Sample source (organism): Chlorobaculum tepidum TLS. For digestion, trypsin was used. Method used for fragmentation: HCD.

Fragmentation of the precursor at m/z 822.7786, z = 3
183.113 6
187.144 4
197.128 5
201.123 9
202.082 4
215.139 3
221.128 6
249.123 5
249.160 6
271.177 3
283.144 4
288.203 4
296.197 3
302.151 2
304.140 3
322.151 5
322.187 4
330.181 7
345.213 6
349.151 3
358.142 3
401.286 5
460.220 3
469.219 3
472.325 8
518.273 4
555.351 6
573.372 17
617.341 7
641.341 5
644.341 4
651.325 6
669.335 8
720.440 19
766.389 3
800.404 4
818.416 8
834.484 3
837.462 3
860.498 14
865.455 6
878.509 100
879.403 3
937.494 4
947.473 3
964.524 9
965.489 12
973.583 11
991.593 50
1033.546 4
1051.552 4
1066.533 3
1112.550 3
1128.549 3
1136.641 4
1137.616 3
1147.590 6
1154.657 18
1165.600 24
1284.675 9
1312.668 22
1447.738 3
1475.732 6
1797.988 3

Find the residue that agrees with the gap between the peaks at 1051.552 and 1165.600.
Gap of 114.048 observed, consistent with residue mass 114.043 for asparagine (N).

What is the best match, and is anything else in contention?
VTFPSHPVVSNFYLGTFTALLR 99%

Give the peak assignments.
183.113 -> b2-H2O, 197.128 -> int(PV), 201.123 -> b2, 202.082 -> int(SN), 221.128 -> int(TF-CO), 249.123 -> int(TF), 271.177 -> y2-NH3, 288.203 -> y2, 296.197 -> int(PVV), 304.140 -> int(PSH-H2O), 322.151 -> int(PSH), 330.181 -> b3-H2O, 349.151 -> int(SNF), 401.286 -> y3, 469.219 -> int(FPSH), 472.325 -> y4, 518.273 -> int(PSHPV), 573.372 -> y5, 617.341 -> int(PSHPVV), 641.341 -> a6, 644.341 -> int(PVVSNF), 651.325 -> b6-H2O, 669.335 -> b6, 720.440 -> y6, 766.389 -> b7, 837.462 -> a8, 860.498 -> y8-H2O, 865.455 -> b8, 878.509 -> y8, 947.473 -> b17²⁺, 964.524 -> b9, 973.583 -> y9-H2O, 991.593 -> y9, 1033.546 -> b10-H2O, 1051.552 -> b10, 1136.641 -> y10-H2O, 1147.590 -> b11-H2O, 1154.657 -> y10, 1165.600 -> b11, 1284.675 -> a12, 1312.668 -> b12, 1447.738 -> a13, 1475.732 -> b13, 1797.988 -> y16